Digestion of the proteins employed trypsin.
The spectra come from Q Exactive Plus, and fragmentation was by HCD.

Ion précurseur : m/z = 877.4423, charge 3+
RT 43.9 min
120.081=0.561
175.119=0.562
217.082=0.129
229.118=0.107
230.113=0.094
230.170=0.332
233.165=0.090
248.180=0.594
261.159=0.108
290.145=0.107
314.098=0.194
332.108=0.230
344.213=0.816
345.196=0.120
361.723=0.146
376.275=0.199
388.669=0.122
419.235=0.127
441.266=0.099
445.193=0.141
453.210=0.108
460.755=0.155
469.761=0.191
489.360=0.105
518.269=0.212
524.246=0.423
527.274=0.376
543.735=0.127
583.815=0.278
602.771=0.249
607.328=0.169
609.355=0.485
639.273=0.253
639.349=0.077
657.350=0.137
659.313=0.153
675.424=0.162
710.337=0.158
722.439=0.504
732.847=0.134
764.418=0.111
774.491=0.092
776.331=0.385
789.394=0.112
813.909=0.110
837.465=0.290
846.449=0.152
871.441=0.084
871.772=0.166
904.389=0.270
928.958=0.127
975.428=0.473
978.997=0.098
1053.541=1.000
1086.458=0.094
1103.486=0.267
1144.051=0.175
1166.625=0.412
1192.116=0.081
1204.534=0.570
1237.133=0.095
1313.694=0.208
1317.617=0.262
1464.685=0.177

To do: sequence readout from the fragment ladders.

Converting the precursor at m/z 877.4423 (3+) to neutral mass gives 2629.305 Da.

Reading the y ions from the C-terminus, with water plus a proton (19.018) as the start:
y1 175.119: +156.101 = R
y2 290.145: +115.026 = D
y3 453.210: +163.065 = Y
y4 524.246: +71.036 = A
y5 639.273: +115.027 = D
y6 776.331: +137.058 = H
y7 904.389: +128.058 = Q
y8 975.428: +71.039 = A
y9 1103.486: +128.058 = Q
y10 1204.534: +101.048 = T
y11 1317.617: +113.083 = L/I
y12 1464.685: +147.068 = F
What is left from the last y ion to MH+: 1165.63 = residues not identified by this step

b series, read from the N-terminus, starting from a proton (1.007):
b1 344.213: +343.206 = N with the terminal +229.16
b2 441.266: +97.053 = P
b4 609.355: +168.089 = tentatively A + P, order unknown
b5 722.439: +113.084 = L/I
b6 837.465: +115.026 = D
b8 1053.541: +216.076 = tentatively D + T, or E + S, order unknown
b9 1166.625: +113.084 = L/I
b10 1313.694: +147.069 = F

Result: (+229.16)-NP{168.089}LD{216.076}LFLTQAQHDAYDR, incomplete where a mass is shown. Each L may be isoleucine.

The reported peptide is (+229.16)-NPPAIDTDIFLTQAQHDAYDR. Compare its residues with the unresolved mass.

168.089 = PA (calculated 168.090)
216.076 = TD (calculated 216.075)
Peptide mass: 2629.298 Da (calculated).

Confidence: near certain
Marked peaks:
m/z 175.119: y1 +R
m/z 290.145: y2 +D
m/z 453.210: y3 +Y
m/z 524.246: y4 +A
m/z 639.273: y5 +D
m/z 776.331: y6 +H
m/z 388.669: y6^2
m/z 904.389: y7 +Q
m/z 975.428: y8 +A
m/z 1103.486: y9 +Q
m/z 1204.534: y10 +T
m/z 602.771: y10^2
m/z 1317.617: y11 +L
m/z 659.313: y11^2
m/z 1464.685: y12 +F
m/z 732.847: y12^2
m/z 789.394: y13^2 +I
m/z 1144.051: y20^2
m/z 344.213: b1 +(+229.16)-N
m/z 441.266: b2 +P
m/z 609.355: b4 +PA
m/z 722.439: b5 +I
m/z 837.465: b6 +D
m/z 1053.541: b8 +TD
m/z 1166.625: b9 +I
m/z 1313.694: b10 +F
m/z 1086.458: y9-17
m/z 543.735: y9-17^2
m/z 871.441: parent-18^3
m/z 871.772: parent-17^3
m/z 217.082: int(DT)
m/z 229.118: int(ID)
m/z 230.113: int(TQ)
m/z 233.165: int(IF-28)
m/z 261.159: int(IF)
m/z 314.098: int(DTD-18)
m/z 332.108: int(DTD)
m/z 445.193: int(IDTD)
m/z 120.081: immonium F
m/z 230.170: whole tag